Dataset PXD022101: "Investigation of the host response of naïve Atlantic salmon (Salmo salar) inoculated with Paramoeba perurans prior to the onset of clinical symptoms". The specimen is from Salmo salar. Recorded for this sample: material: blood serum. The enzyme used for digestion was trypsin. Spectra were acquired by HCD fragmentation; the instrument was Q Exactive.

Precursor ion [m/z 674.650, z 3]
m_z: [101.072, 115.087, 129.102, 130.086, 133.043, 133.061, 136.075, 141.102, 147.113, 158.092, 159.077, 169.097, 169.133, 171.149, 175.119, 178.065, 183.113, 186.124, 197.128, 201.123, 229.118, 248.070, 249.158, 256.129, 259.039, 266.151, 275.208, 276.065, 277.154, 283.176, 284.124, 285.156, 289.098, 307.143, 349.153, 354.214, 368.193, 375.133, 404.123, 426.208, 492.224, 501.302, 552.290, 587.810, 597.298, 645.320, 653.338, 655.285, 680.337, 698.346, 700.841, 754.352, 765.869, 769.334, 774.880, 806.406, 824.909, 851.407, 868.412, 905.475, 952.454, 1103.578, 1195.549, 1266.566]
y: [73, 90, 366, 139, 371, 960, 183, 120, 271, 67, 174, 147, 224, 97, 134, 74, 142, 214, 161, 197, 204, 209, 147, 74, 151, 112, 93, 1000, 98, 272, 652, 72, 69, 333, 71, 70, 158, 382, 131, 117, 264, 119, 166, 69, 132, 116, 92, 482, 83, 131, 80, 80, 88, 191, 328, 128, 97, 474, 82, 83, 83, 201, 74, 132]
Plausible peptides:
* DC[Carbamidomethyl]VVPK[Carbamidomethyl]AENTPVYGQC[Carbamidomethyl]K - 0.70
Measured neutral mass: 2020.928 Da
Identified fragments: {"imm. Q": 101.072, "y1-H2O": 129.102, "y1-NH3": 130.086, "imm. C(cam)": 133.043, "imm. Y": 136.075, "y1": 147.113, "a2": 248.070, "b2": 276.065, "y2": 307.143, "int(YGQ)": 349.153, "int(PK[Carbamidomethyl]A)": 354.214, "b3": 375.133, "y7++": 426.208, "y4": 492.224, "int(PK[Carbamidomethyl]AEN)": 597.298, "y5": 655.285, "int(PK[Carbamidomethyl]AENT)": 698.346, "y6": 754.352, "b13++": 765.869, "y13++": 774.880, "y7": 851.407, "y8": 952.454, "y10": 1195.549, "y11": 1266.566}